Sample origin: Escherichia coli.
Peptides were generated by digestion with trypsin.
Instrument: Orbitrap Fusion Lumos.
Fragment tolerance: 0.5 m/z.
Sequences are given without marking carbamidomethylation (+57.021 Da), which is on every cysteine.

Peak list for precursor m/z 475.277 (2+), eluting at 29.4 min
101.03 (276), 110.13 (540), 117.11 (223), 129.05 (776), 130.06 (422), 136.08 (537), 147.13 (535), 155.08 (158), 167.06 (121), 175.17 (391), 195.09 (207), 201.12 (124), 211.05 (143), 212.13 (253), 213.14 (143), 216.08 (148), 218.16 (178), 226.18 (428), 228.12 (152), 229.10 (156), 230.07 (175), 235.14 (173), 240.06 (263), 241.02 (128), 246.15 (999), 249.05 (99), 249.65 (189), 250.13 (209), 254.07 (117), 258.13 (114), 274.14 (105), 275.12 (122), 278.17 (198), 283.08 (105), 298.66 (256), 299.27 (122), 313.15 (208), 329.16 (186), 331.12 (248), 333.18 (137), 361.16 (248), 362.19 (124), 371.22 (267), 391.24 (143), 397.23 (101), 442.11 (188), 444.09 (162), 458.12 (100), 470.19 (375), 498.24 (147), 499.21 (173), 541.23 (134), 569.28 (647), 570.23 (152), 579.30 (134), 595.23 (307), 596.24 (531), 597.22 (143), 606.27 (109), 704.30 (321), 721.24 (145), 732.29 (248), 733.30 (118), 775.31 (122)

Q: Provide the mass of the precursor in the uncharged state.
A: 948.539 Da; that is (m/z − 1.00728) times 2.

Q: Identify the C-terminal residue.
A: The residue is lysine (K).

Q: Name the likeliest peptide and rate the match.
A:
1. RVDVVYAK (98%)

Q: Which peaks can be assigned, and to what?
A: [(129.05, "a1"), (569.28, "b5"), (136.08, "immonium Y"), (147.13, "y1"), (470.19, "b4"), (371.22, "b3"), (732.29, "b6"), (218.16, "y2"), (228.12, "a2"), (570.23, "b5 13C"), (579.30, "y5"), (201.12, "y2-NH3"), (733.30, "b6 13C"), (397.23, "y7++")]

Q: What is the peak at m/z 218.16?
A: The peak at m/z 218.16 belongs to y2, i.e. the last 2 residues (AK), charge 1+.